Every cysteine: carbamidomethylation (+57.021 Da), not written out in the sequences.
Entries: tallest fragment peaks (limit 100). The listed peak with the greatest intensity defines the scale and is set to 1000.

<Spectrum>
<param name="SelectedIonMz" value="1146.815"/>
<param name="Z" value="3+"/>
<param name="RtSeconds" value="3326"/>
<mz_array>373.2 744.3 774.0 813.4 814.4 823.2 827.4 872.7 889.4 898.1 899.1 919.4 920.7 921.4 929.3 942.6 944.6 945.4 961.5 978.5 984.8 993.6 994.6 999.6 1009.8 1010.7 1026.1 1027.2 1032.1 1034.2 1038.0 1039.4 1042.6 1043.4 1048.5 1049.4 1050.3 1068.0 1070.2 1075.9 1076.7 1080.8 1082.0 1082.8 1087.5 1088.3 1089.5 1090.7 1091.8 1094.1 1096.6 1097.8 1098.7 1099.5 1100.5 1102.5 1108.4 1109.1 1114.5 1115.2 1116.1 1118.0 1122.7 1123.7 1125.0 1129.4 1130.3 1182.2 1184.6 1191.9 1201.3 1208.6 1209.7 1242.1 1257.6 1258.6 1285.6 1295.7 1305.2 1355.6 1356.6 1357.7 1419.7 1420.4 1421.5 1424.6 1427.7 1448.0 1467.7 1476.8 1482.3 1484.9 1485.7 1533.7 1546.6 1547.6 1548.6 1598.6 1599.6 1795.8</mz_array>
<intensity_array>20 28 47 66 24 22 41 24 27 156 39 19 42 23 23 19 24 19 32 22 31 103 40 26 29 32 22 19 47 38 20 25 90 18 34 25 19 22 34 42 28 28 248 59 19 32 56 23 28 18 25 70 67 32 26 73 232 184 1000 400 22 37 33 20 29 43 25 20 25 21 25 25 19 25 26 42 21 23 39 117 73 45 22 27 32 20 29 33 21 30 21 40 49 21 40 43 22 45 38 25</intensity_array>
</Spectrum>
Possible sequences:
* T[Phospho]EDERITNHEDGS[Phospho]PVNEPNETTPLTEPEK	55%
* TEDERIT[Phospho]NHEDGS[Phospho]PVNEPNETTPLTEPEK	35%
Source protein: Neural cell adhesion molecule 2 (Ncam2, O35136); Measured neutral mass: 3437.423 Da
Fragment assignments for the leading candidate:
373.2  y3
774.0  b13-98^2
813.4  y7
814.4  y7 isotope
827.4  b7-98
898.1  y16^2
993.6  b17-98^2
1039.4  b8
1042.6  b17^2
1082.0  b18-18^2
1114.5  precursor-98^3
1208.6  y22-98^2
1257.6  y22^2
1258.6  y11
1355.6  y12
1356.6  y12 isotope
1546.6  b13-98
1547.6  b13-98 isotope
1598.6  y14
1599.6  y14 isotope

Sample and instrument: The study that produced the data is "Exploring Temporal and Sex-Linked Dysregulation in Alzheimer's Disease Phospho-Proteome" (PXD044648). This sample is of Mus musculus origin. Recorded for this sample: material: hippocampus; time: 9 months of age; extract: TiO2-enriched phosphopeptides. The protease here was trypsin. Spectra were acquired by CID fragmentation; the instrument was LTQ Orbitrap Elite. Expect fragment mass errors of up to 0.5 m/z.